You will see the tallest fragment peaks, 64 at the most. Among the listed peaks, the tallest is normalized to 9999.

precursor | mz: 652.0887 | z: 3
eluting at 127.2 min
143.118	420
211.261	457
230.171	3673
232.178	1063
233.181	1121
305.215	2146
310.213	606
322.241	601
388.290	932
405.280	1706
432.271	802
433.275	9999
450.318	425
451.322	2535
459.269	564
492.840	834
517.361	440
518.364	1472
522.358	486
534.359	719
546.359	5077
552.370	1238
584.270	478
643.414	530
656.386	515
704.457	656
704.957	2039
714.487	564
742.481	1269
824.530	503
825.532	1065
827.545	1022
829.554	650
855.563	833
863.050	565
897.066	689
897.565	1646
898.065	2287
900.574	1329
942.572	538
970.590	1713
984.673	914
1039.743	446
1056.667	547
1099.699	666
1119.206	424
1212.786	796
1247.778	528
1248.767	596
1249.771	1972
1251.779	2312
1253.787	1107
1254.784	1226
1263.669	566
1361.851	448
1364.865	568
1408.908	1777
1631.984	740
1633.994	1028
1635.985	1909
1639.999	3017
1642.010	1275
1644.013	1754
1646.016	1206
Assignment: [TMTpro]-QLPVLDK[TMTpro]TK[TMTpro]
Certainty: 0.99
Mods: a TMTpro tag on the N-terminus, a TMTpro tag on K7 and a TMTpro tag on K9
Elemental formula: C71[13C]21H159N15[15N]6O23
Calculated monoisotopic mass: 1953.2444 Da
Precursor mass error: -0.1 ppm
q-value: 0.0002
Neutral mass: 1953.244 Da
Matched peaks:
143.118	420 ?
211.261	457 ?
230.171	3673 ?
232.178	1063 ?
233.181	1121 ?
305.215	2146 tag ion
310.213	606 internal LPV
322.241	601 ?
388.290	932 ?
405.280	1706 a1
432.271	802 ?
433.275	9999 b1
450.318	425 ?
451.322	2535 y1
459.269	564 ?
492.840	834 y3^2
517.361	440 ?
518.364	1472 a2
522.358	486 ?
534.359	719 y2-H2O
546.359	5077 b2
552.370	1238 y2
584.270	478 ?
643.414	530 b3
656.386	515 ?
704.457	656 ?
704.957	2039 y7^2
714.487	564 a4
742.481	1269 b4
824.530	503 ?
825.532	1065 ?
827.545	1022 ?
829.554	650 ?
855.563	833 b5
863.050	565 ?
897.066	689 ?
897.565	1646 ?
898.065	2287 ?
900.574	1329 ?
942.572	538 ?
970.590	1713 b6
984.673	914 y3
1039.743	446 ?
1056.667	547 ?
1099.699	666 y4
1119.206	424 ?
1212.786	796 y5
1247.778	528 ?
1248.767	596 ?
1249.771	1972 ?
1251.779	2312 ?
1253.787	1107 ?
1254.784	1226 ?
1263.669	566 ?
1361.851	448 ?
1364.865	568 ?
1408.908	1777 y7
1631.984	740 ?
1633.994	1028 ?
1635.985	1909 ?
1639.999	3017 ?
1642.010	1275 ?
1644.013	1754 ?
1646.016	1206 ?

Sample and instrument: Derived from Mus musculus. Recorded for this sample: strain: Ts65Dn x B6C3F1 offspring; material: cerebral cortex synaptic fraction; extract: Triton-insoluble synaptic fraction. For digestion, trypsin was used. The instrument in this experiment was Orbitrap Fusion.